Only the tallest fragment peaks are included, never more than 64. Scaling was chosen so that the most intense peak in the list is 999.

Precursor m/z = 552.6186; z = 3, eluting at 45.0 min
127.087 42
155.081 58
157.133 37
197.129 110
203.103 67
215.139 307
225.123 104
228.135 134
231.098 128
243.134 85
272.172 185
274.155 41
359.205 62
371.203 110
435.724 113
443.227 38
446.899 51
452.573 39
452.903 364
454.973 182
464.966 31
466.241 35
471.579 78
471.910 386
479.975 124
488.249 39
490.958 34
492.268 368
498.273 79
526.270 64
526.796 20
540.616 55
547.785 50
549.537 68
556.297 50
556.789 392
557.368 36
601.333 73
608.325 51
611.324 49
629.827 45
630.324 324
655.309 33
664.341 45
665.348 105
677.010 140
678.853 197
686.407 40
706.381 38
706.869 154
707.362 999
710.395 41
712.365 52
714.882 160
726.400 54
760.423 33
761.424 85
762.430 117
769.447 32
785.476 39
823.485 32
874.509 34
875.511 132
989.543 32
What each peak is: y2 272.172, y6++ 371.203, y7++ 435.724, y8++ 492.268, y9++ 556.789, y10++ 630.324, y11++ 678.853, y11+++ 452.903, y12++ 707.362, y12+++ 471.910, b2 243.134, y9-H2O++ 547.785, b2-H2O 225.123, b5-H2O 526.270, b6-H2O 655.309, a2 215.139, internal GP-CO 127.087, internal GP 155.081
Sequence: EIGPFQ(deam)LEPSREPR
Confidence: firm
Modifications: deamidation on Q6; Chemical formula: C73H114N20O24; Monoisotopic mass: 1654.8315 Da; Error: +1.5 ppm; Bonds covered: 8 of 13; Protein: Rabenosyn-5 (RBSN, Q9H1K0); Protein's organism: Homo sapiens; Measured neutral mass: 1654.834 Da; Residues whose order the peaks leave open: E1-I2, P9-E12, P13-R14

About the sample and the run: The biological source of the sample is Homo sapiens. Peptides were produced with trypsin as the protease. Ions fragmented via HCD.